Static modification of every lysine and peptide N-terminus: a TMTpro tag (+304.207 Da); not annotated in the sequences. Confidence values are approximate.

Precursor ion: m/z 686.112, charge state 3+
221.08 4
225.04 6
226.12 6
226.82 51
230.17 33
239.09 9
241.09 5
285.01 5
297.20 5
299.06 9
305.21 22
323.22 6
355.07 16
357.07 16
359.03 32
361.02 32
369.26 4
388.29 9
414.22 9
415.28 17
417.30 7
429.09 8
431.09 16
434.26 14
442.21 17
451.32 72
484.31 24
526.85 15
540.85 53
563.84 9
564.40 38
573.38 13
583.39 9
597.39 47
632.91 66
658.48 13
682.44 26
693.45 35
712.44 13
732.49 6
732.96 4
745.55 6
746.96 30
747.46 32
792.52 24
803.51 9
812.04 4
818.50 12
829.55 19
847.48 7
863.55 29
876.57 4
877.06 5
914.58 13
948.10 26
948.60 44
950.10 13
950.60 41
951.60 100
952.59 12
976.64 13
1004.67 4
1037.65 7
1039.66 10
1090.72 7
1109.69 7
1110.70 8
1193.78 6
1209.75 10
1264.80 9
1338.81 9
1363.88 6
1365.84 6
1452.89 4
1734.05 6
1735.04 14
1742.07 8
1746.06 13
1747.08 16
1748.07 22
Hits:
1. EKTLLAVEIK (0.99)
Mods: only the fixed ones | Elemental formula: C76[13C]21H169N15[15N]6O25 | Matched intensity: 40% | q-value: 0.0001 | Neutral mass: 2055.314 Da | Residues whose order the peaks leave open: K2-T3
What each peak is: 305.21 [whole tag], 434.26 [b1], 451.32 [y1], 484.31 [b3(2+)], 540.85 [b4(2+)], 564.40 [y2], 597.39 [b5(2+)], 632.91 [b6(2+)], 682.44 [b7(2+)], 693.45 [y3], 746.96 [b8(2+)], 747.46 [b8(2+) iso1], 792.52 [y4], 803.51 [b9(2+)], 812.04 [y9(2+)], 863.55 [y5], 976.64 [y6], 1193.78 [b5], 1264.80 [b6], 1363.88 [b7]

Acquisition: Protease: trypsin. The mass spectrometer was Orbitrap Fusion Lumos.